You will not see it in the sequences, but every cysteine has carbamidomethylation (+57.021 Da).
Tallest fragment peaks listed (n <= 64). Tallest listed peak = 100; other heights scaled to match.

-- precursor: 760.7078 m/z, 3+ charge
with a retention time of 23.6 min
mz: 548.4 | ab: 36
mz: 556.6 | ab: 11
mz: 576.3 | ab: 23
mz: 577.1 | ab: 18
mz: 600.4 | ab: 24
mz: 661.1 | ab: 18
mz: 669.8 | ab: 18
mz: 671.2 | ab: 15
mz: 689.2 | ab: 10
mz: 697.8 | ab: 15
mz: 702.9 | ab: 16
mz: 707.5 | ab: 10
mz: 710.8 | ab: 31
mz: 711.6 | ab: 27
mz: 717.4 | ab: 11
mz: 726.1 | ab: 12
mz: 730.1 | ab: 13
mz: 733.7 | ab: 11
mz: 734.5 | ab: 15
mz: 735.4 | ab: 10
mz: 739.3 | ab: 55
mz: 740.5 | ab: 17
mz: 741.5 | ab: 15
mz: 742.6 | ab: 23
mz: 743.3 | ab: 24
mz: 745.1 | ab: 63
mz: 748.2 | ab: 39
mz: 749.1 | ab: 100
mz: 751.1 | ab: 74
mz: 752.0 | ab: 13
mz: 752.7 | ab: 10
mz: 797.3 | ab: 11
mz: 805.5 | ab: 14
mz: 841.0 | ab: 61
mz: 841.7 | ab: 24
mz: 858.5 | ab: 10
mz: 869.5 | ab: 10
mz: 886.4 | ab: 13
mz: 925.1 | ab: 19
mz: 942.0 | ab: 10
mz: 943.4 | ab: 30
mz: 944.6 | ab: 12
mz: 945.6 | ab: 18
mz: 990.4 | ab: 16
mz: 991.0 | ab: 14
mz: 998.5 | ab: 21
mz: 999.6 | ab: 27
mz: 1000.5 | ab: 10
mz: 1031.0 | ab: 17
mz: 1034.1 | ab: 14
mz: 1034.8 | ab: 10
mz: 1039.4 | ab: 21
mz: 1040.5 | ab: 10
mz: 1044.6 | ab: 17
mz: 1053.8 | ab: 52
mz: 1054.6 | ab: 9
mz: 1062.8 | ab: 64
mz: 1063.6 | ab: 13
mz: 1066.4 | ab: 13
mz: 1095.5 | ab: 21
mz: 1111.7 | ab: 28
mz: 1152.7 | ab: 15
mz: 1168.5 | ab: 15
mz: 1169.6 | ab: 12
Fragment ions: y6 576.3; y16++ 733.7; y18++ +GS 805.5; y19++ +A 841.0; y23++ 1034.1; y24++ +G 1062.8; b6 600.4; b7 +A 671.2; b10 +GSA 886.4; b11 +G 943.4; b13 +PA 1111.7; b13++ 556.6; b14 +G 1168.5; b24++ 1053.8; b10-NH3 869.5; b21++ or y21-H2O++ 925.1; b11 iso1 944.6
Call: RGSP[+15.9949]GEAGSAGPAGPP[+15.9949]GLRGSP[+15.9949]GSR (more likely than not)
Neutral mass: 2279.102 Da

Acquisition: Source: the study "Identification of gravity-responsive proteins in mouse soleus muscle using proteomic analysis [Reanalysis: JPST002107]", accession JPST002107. organism=Mus musculus. Proteolysis was carried out with trypsin. The experiment used LTQ Orbitrap Elite as its mass spectrometer. Fragment m/z values are accurate only to about 0.5.